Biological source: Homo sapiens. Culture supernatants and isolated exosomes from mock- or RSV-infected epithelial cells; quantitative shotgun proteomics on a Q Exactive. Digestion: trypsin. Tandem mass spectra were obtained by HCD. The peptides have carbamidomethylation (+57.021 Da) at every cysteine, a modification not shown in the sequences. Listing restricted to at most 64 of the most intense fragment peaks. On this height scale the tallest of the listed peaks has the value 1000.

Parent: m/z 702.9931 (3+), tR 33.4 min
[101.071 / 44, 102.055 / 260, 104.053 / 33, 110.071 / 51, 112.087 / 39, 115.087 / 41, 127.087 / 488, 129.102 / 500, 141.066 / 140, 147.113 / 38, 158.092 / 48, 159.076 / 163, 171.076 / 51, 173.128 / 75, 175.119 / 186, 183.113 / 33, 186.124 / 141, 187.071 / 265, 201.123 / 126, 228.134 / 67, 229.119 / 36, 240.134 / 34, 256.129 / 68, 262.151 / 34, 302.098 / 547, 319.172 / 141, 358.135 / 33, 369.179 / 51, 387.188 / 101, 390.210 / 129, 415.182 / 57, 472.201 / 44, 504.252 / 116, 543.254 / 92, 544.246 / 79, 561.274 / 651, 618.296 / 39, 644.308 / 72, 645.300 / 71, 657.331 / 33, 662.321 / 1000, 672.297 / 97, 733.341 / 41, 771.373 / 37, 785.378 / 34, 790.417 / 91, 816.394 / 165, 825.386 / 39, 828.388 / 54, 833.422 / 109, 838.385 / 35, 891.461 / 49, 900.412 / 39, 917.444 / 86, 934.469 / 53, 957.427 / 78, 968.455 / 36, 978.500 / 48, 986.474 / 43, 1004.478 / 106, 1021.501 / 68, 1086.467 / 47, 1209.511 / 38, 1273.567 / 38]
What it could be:
- ADDLGKGGNEESTK[Carbamyl]TGNAGSR | 99%
From protein: Superoxide dismutase [Cu-Zn] (SOD1, P00441); Location: 124-144; Order not fixed by the main ion series: A1-D2, K6-N9
Peak annotations:
[101.071 / 44 <?>, 102.055 / 260 <imm(E)>, 104.053 / 33 <?>, 110.071 / 51 <?>, 112.087 / 39 <imm(R-NH3)>, 115.087 / 41 <?>, 127.087 / 488 <?>, 129.102 / 500 <?>, 141.066 / 140 <?>, 147.113 / 38 <?>, 158.092 / 48 <y1-NH3>, 159.076 / 163 <a2>, 171.076 / 51 <?>, 173.128 / 75 <?>, 175.119 / 186 <y1>, 183.113 / 33 <?>, 186.124 / 141 <internal-GK>, 187.071 / 265 <b2>, 201.123 / 126 <internal-DL-CO>, 228.134 / 67 <?>, 229.119 / 36 <internal-DL>, 240.134 / 34 <?>, 256.129 / 68 <?>, 262.151 / 34 <y2>, 302.098 / 547 <b3>, 319.172 / 141 <y3>, 358.135 / 33 <internal-GGNE>, 369.179 / 51 <?>, 387.188 / 101 <a4>, 390.210 / 129 <y4>, 415.182 / 57 <b4>, 472.201 / 44 <b5>, 504.252 / 116 <y5>, 543.254 / 92 <?>, 544.246 / 79 <y6-NH3>, 561.274 / 651 <y6>, 618.296 / 39 <?>, 644.308 / 72 <y7-H2O>, 645.300 / 71 <y7-NH3>, 657.331 / 33 <?>, 662.321 / 1000 <y7>, 672.297 / 97 <?>, 733.341 / 41 <?>, 771.373 / 37 <?>, 785.378 / 34 <?>, 790.417 / 91 <?>, 816.394 / 165 <y8-NH3>, 825.386 / 39 <?>, 828.388 / 54 <b9>, 833.422 / 109 <y8>, 838.385 / 35 <y17-NH3^2>, 891.461 / 49 <?>, 900.412 / 39 <?>, 917.444 / 86 <y9-NH3>, 934.469 / 53 <y9>, 957.427 / 78 <b10>, 968.455 / 36 <?>, 978.500 / 48 <?>, 986.474 / 43 <?>, 1004.478 / 106 <y10-NH3>, 1021.501 / 68 <y10>, 1086.467 / 47 <b11>, 1209.511 / 38 <?>, 1273.567 / 38 <?>]